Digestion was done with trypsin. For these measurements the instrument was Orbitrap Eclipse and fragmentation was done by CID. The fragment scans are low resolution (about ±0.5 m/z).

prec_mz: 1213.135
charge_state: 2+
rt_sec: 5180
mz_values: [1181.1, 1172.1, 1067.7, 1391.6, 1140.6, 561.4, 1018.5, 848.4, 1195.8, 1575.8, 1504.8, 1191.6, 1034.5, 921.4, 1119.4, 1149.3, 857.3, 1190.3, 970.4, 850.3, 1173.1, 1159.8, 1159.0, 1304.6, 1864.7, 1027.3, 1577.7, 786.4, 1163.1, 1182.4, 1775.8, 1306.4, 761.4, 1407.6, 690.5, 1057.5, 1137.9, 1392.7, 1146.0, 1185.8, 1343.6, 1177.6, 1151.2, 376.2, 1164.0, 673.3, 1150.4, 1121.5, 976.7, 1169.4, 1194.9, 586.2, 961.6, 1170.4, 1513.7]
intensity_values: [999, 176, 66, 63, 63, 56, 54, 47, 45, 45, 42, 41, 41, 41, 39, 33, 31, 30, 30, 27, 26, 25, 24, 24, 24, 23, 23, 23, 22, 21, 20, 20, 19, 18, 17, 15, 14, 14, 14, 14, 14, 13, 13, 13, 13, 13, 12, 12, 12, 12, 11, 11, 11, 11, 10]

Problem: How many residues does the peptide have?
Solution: It contains 21 residues.

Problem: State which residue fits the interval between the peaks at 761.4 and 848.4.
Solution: The match is serine (S): gap 87.0, residue mass 87.0.

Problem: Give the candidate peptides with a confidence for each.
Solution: [TMT6plex]-GSM[Oxidation]ESLALSNATGLSAEGGAK[TMT6plex] - 0.99

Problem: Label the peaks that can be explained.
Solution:
mz,ion
376.2,y1
561.4,y4
761.4,y6
848.4,y7
850.3,b6
921.4,b7
1018.5,y9
1034.5,b8
1119.4,y10
1304.6,y12
1306.4,b11
1391.6,y13
1392.7,y13 iso1
1407.6,b12
1504.8,y14
1575.8,y15
1577.7,b14
1775.8,y17
1864.7,b17

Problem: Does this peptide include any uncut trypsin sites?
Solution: Zero missed sites.